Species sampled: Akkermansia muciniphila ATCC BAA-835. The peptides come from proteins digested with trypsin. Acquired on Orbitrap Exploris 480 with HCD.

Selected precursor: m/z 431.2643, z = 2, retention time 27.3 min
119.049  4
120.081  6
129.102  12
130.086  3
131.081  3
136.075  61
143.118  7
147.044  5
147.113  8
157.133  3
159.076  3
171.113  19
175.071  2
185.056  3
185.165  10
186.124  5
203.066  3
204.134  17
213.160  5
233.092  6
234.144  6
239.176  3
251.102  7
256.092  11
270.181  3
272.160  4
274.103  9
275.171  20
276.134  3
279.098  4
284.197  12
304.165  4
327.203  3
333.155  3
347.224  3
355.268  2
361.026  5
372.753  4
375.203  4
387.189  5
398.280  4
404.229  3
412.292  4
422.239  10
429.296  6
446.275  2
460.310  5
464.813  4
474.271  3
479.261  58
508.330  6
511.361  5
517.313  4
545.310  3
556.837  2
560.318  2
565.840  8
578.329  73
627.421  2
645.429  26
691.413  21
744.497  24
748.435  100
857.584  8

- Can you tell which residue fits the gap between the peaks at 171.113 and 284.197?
  The spacing of 113.084 matches leucine or isoleucine (L/I), whose residue mass is 113.084.

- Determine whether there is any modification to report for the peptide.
  No.

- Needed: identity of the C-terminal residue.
  Lysine (K).

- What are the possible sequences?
  IGIVGFAGK
ID confidence: 0.99

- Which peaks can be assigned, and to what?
  147.113 (y1+), 204.134 (y2+), 275.171 (y3+), 422.239 (y4+), 479.261 (y5+), 578.329 (y6+), 691.413 (y7+), 748.435 (y8+), 171.113 (b2+), 284.197 (b3+), 129.102 (y1-H2O+), 130.086 (y1-NH3+), 186.124 (y2-H2O+), 404.229 (y4-H2O+), 143.118 (a2+), 185.165 (int IV-CO), 213.160 (int IV), 270.181 (int GIV), 276.134 (int GFA), 304.165 (int VGF), 327.203 (int GIVG), 333.155 (int GFAG), 375.203 (int VGFA), 120.081 (immonium F)
Apparently also in the isolation window: YDSALVGKLISK/3 at m/z 431.92, with 234.144 (y2+), 279.098 (b2+), 460.310 (y4+), 645.429 (y6+), 744.497 (y7+), 857.584 (y8+)